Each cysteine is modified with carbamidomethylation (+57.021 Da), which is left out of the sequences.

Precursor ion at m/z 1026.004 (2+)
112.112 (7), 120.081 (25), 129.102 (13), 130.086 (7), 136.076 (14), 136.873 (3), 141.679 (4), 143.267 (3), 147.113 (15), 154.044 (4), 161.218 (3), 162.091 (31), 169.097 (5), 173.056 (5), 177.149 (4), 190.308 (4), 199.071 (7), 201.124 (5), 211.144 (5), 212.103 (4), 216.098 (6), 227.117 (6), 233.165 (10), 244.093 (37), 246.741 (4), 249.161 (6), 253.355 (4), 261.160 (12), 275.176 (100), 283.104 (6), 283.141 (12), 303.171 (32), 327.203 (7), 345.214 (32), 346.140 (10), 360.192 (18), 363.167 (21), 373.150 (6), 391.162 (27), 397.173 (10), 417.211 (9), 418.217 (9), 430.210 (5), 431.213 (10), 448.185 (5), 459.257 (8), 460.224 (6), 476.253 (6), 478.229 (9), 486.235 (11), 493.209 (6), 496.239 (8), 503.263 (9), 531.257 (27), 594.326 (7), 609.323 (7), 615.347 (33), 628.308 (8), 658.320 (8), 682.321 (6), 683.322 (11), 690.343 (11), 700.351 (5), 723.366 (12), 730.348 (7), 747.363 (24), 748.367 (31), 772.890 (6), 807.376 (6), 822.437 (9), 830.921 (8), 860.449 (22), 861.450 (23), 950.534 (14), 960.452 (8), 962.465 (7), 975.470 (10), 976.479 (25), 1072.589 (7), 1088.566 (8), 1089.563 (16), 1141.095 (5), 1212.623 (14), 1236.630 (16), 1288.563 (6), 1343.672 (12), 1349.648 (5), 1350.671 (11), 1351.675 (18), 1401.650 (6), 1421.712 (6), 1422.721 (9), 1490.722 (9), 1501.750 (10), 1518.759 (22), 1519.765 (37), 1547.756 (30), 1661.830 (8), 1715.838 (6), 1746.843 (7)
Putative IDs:
  N[+0.9840]GAFIGFMFDKVEGNYLK	0.98
Mods: deamidation on N1; Calculated monoisotopic mass: 2049.9870 Da; Share of listed intensity explained: 24%; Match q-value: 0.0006; Residues the ladder does not order: N1-G2, F9-D10, G14-L17
Ions assigned: 147.113 = y1, 594.326 = y5, 723.366 = y6, 822.437 = y7, 950.534 = y8, 1212.623 = y10, 1343.672 = y11, 1490.722 = y12, 1547.756 = y13, 830.921 = y14^2+, 173.056 = b2, 244.093 = b3, 391.162 = b4, 129.102 = y1-H2O, 130.086 = y1-NH3, 373.150 = b4-H2O, 486.235 = b5-H2O, 216.098 = a3, 363.167 = a4, 120.081 = immonium F, 136.076 = immonium Y

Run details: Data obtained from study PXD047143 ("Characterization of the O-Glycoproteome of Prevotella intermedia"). Sample species: Prevotella intermedia ATCC 25611 = DSM 20706. Experimental condition: strain: ATCC 25611. Digestion: trypsin. Tandem mass spectra were obtained on Orbitrap Fusion Lumos.